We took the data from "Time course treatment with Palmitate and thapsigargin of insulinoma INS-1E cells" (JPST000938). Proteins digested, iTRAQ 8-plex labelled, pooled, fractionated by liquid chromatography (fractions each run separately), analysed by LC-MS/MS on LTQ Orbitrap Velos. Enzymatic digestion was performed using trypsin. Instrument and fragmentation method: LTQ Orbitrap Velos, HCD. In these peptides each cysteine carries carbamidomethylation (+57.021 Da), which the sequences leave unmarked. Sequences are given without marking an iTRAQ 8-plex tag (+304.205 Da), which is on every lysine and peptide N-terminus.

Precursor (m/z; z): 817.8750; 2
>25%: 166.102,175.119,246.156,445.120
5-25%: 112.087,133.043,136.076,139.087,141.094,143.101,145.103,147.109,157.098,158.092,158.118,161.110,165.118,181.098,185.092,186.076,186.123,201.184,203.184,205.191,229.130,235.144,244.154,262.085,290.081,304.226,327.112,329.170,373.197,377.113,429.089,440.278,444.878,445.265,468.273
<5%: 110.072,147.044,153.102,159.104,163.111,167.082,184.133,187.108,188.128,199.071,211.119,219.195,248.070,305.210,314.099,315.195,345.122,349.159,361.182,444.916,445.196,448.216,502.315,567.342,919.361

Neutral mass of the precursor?
1633.735 Da, from (m/z − 1.00728) × 2.

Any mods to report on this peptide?
Yes, the peptide has oxidation on M3.

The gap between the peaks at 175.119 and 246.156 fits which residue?
The gap equals 71.037 and corresponds to alanine (A), which has a residue mass of 71.037.

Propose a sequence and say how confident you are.
#1 YVM[Oxidation]PSCESDAR (confidence 0.99)

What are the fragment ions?
112.087 imm(R-NH3), 133.043 imm(C(cam)), 136.076 imm(Y), 158.092 y1-NH3, 175.119 y1, 229.130 y2-NH3, 246.156 y2, 305.210 cleaved tag, 327.112 internal PSC-H2O, 345.122 internal PSC, 361.182 y3, 377.113 internal SCE, 440.278 a1, 448.216 y4, 468.273 b1, 567.342 b2

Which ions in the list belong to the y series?
y1, y2, y3 and y4.

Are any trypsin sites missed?
There are none.